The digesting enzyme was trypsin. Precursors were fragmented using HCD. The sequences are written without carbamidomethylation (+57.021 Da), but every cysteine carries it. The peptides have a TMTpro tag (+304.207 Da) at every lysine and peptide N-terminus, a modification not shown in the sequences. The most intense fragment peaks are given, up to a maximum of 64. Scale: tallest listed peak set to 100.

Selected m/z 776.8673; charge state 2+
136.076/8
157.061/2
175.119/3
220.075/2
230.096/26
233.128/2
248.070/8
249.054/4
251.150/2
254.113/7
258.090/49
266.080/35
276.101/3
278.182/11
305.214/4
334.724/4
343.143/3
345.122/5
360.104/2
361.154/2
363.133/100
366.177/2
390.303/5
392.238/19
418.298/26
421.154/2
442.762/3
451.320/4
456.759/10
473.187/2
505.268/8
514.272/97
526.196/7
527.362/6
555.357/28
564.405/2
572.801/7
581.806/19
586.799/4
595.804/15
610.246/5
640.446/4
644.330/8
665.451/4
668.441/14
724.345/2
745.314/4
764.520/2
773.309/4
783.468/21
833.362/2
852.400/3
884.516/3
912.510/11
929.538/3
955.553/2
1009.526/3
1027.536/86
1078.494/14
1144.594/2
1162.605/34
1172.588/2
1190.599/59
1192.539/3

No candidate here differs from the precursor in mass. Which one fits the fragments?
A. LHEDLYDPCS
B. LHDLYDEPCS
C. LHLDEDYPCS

Answer: C
Count of matched b and y ions: 10 for A, 9 for B and 15 for C.

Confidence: 99%
Ion assignments: imm(Y) = 136.076, int(PC-CO) = 230.096, y2-H2O = 248.070, int(HL) = 251.150, int(PC) = 258.090, y2 = 266.080, tag ion = 305.214, y3-H2O = 345.122, int(DED) = 360.104, y3 = 363.133, int(HLD) = 366.177, a1 = 390.303, b1 = 418.298, int(YPC) = 421.154, b5²⁺ = 456.759, int(LDED) = 473.187, b6-H2O²⁺ = 505.268, b6²⁺ = 514.272, y4 = 526.196, a2 = 527.362, b2 = 555.357, b7-H2O²⁺ = 586.799, b7²⁺ = 595.804, a3 = 640.446, b8²⁺ = 644.330, b3 = 668.441, b9²⁺ = 724.345, b4 = 783.468, a5 = 884.516, b5 = 912.510, b6-H2O = 1009.526, b6 = 1027.536, a7 = 1162.605, b7-H2O = 1172.588, b7 = 1190.599